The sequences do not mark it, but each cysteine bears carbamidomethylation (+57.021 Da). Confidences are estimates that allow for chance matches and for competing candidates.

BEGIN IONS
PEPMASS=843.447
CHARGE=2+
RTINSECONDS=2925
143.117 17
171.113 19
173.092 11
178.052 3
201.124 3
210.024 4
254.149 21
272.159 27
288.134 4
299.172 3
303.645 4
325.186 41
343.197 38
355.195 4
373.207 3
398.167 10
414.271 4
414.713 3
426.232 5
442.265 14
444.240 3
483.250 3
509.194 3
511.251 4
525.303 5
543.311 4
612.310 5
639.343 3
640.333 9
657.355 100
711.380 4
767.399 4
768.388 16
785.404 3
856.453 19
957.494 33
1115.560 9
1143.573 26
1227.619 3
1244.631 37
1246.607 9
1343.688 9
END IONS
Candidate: AVTAVTWTAQPGNELK, 99%
Modifications: none; Elemental formula: C75H120N20O24; Bonds covered: 9 of 15; Source protein: YncI copper-binding domain-containing protein (RAM_00475, A0A9R0NQ68); Location: 109-124; Species: Amycolatopsis mediterranei; Precursor neutral mass: 1684.879 Da; Cleavage: one end was not made by the enzyme
Ion assignments: y6 at 657.36, b4-H2O at 325.19, b4 at 343.20, y11 at 1244.63, y9 at 957.49, b3 at 272.16, y10 at 1143.57, b3-H2O at 254.15, b2 at 171.11, y8 at 856.45, a2 at 143.12, y7-NH3 at 768.39, b5 at 442.27, int. TA at 173.09, int. PGNE at 398.17, y12 at 1343.69, y6-NH3 at 640.33, b6-H2O at 525.30, a5 at 414.27, b7-H2O at 711.38, int. PGNEL at 511.25, b6 at 543.31, y7-H2O at 767.40, int. TW at 288.13, int. TAVT at 373.21, y7 at 785.40, y6-H2O at 639.34, int. VT at 201.12

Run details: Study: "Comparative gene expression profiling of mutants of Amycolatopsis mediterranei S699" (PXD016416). Derived from Amycolatopsis mediterranei S699. Proteome profiling compares wild type Amycolatopsis mediterranei S699 with the mutant DCO#34, which produces 24-desmethylrifamycin B, at 42 h and 96 h of growth to study how rifamycin and its analog are made. A strain that does not produce the analog serves as negative control. The sample: material: cells. The enzyme used for digestion was trypsin. Mass spectrometer used: Q Exactive.